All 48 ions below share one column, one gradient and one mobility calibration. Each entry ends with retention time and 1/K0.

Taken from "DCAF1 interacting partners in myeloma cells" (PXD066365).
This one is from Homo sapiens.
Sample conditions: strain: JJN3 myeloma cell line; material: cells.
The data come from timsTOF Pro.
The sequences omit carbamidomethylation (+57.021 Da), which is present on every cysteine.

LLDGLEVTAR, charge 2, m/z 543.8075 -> 1/K0 0.853, RT 70.8 min
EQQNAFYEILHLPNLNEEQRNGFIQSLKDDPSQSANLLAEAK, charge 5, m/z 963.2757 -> 1/K0 0.977, RT 107.0 min
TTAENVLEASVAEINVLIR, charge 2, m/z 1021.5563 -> 1/K0 1.189, RT 115.7 min
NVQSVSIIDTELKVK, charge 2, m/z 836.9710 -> 1/K0 1.126, RT 75.1 min
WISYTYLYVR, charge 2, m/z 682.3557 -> 1/K0 0.959, RT 92.4 min
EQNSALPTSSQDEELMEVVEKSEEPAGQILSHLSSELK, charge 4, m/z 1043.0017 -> 1/K0 1.177, RT 112.0 min
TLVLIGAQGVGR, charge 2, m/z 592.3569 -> 1/K0 0.885, RT 71.8 min
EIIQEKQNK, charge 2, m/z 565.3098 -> 1/K0 0.868, RT 79.2 min
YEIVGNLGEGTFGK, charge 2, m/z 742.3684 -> 1/K0 0.982, RT 81.6 min
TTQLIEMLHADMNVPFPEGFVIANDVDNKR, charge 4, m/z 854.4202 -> 1/K0 1.074, RT 108.9 min
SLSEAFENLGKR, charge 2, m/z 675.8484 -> 1/K0 0.969, RT 64.9 min
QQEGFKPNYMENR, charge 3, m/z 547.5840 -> 1/K0 0.788, RT 44.4 min
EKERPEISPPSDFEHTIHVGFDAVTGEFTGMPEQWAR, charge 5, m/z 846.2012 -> 1/K0 1.047, RT 104.2 min
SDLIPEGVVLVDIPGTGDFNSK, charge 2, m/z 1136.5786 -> 1/K0 1.219, RT 106.8 min
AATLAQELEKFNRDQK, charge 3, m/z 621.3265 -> 1/K0 0.858, RT 67.3 min
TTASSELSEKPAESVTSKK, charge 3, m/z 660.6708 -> 1/K0 0.911, RT 38.0 min
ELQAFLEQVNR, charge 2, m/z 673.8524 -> 1/K0 0.949, RT 79.7 min
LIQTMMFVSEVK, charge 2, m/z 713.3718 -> 1/K0 0.978, RT 90.2 min
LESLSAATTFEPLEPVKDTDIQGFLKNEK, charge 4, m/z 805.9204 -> 1/K0 1.025, RT 99.2 min
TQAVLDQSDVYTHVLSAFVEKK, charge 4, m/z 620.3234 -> 1/K0 0.860, RT 96.5 min
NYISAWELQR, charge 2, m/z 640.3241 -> 1/K0 0.908, RT 77.6 min
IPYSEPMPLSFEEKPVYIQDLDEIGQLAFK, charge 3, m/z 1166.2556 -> 1/K0 1.150, RT 112.7 min
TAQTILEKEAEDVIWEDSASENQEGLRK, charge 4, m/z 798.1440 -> 1/K0 0.987, RT 93.8 min
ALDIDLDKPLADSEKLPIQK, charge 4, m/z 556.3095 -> 1/K0 0.853, RT 87.1 min
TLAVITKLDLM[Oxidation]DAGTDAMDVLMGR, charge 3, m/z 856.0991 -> 1/K0 1.082, RT 110.3 min
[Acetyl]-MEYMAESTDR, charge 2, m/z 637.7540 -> 1/K0 0.932, RT 77.4 min
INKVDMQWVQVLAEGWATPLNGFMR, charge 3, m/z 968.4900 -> 1/K0 1.019, RT 115.2 min
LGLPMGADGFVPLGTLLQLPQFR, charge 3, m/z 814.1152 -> 1/K0 1.052, RT 118.3 min
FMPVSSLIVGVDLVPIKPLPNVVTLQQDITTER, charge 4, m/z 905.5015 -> 1/K0 1.104, RT 114.4 min
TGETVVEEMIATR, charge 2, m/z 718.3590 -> 1/K0 0.958, RT 83.8 min
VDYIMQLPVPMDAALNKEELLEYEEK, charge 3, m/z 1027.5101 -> 1/K0 1.060, RT 106.6 min
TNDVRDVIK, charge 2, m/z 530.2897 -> 1/K0 0.836, RT 38.4 min
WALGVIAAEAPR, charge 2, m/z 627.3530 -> 1/K0 0.925, RT 88.4 min
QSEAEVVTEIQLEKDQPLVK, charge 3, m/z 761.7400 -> 1/K0 0.903, RT 82.2 min
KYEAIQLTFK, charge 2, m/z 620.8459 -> 1/K0 0.905, RT 63.3 min
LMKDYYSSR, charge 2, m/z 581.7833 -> 1/K0 0.878, RT 37.2 min
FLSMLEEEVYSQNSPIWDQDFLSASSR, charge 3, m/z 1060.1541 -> 1/K0 1.088, RT 111.5 min
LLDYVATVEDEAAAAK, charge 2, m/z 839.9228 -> 1/K0 1.068, RT 92.3 min
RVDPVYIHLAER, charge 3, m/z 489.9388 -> 1/K0 0.796, RT 54.8 min
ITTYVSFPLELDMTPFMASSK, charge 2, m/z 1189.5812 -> 1/K0 1.272, RT 112.8 min
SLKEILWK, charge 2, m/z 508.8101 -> 1/K0 0.823, RT 61.9 min
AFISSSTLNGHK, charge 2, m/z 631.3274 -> 1/K0 0.922, RT 78.1 min
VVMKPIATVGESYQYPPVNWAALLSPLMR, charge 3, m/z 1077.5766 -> 1/K0 1.087, RT 113.2 min
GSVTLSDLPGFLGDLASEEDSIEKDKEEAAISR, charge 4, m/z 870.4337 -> 1/K0 1.034, RT 107.8 min
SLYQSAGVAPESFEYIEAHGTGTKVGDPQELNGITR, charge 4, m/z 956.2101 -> 1/K0 1.038, RT 91.6 min
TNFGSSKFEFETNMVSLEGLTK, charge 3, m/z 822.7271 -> 1/K0 0.924, RT 97.1 min
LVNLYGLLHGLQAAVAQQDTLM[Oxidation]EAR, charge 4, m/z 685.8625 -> 1/K0 0.952, RT 111.7 min
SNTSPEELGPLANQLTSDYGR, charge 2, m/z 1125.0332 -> 1/K0 1.196, RT 90.5 min